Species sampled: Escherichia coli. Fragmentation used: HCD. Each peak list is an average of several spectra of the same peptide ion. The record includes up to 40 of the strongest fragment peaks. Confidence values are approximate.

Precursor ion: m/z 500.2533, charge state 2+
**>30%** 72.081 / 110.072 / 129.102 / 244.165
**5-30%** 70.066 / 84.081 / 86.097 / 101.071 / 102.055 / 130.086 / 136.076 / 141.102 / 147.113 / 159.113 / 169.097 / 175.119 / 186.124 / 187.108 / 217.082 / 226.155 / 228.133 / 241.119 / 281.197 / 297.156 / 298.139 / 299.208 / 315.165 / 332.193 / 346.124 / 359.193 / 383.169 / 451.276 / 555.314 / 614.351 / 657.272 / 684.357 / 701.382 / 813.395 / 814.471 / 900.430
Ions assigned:
mz,ion
72.081,Imm-V
244.165,y2+
129.102,y1-H2O+
555.314,y5+
70.066,Imm-P
84.081,Imm-K-NH3
159.113,a2+
147.113,y1+
187.108,b2+
900.430,y8+
169.097,b2-H2O+
102.055,Imm-E
298.139,b3-H2O+
813.395,y7+
217.082,int. SE
130.086,y1-NH3+
226.155,y2-H2O+
684.357,y6+
346.124,int. SEE
359.193,y3+
Peptide call: VSEEPVDPK [99%]
Modifications: none; Molecular formula: C43H70N10O17; Calculated mass: 998.4920 Da; Bond coverage: 7 of 8; Residues whose order the peaks leave open: P5-V6